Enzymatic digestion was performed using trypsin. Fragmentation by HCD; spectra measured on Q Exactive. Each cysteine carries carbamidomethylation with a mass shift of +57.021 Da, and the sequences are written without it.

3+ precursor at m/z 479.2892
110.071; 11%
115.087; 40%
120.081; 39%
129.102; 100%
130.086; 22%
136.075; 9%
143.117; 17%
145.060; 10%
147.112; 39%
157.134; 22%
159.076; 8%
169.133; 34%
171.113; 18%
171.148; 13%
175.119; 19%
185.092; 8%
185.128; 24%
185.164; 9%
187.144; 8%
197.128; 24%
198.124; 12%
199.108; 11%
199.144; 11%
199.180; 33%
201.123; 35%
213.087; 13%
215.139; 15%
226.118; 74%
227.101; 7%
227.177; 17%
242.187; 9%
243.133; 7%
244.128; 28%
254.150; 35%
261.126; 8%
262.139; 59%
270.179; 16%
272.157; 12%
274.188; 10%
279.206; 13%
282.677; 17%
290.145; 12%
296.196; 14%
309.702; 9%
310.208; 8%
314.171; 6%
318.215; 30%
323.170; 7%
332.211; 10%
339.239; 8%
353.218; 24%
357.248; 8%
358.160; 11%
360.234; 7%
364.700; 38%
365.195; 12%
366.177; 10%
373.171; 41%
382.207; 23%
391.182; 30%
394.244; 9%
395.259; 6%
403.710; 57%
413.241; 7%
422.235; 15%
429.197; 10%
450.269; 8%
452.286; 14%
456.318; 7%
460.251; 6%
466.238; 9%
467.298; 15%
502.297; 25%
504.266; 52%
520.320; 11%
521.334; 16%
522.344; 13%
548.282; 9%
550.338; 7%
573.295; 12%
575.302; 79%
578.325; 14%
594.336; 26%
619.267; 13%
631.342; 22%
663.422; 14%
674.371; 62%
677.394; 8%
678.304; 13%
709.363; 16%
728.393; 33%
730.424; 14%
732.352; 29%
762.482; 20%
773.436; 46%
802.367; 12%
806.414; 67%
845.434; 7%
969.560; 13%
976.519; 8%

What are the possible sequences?
IKPQPVVVALEDK (high)

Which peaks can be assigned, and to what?
m/z 129.102: y1-H2O
m/z 130.086: y1-NH3
m/z 147.112: y1
m/z 242.187: b2
m/z 244.128: y2-H2O
m/z 262.139: y2
m/z 270.179: internal VVA
m/z 282.677: b5 2+
m/z 296.196: internal PVV
m/z 314.171: internal ALE
m/z 323.170: internal PQP
m/z 332.211: b6 2+
m/z 339.239: b3
m/z 358.160: internal LED
m/z 373.171: y3-H2O
m/z 391.182: y3
m/z 413.241: internal VALE
m/z 429.197: internal ALED
m/z 450.269: b4-NH3
m/z 467.298: b4
m/z 504.266: y4
m/z 575.302: y5
m/z 663.422: b6
m/z 674.371: y6
m/z 762.482: b7
m/z 773.436: y7
m/z 969.560: y9

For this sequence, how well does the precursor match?
Calculation gives m/z 479.2888, hence an error of +0.8 ppm.

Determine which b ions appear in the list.
b2, b3, b4, b5, b6 and b7.

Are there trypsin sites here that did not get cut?
No missed sites.

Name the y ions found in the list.
y1, y2, y3, y4, y5, y6, y7 and y9.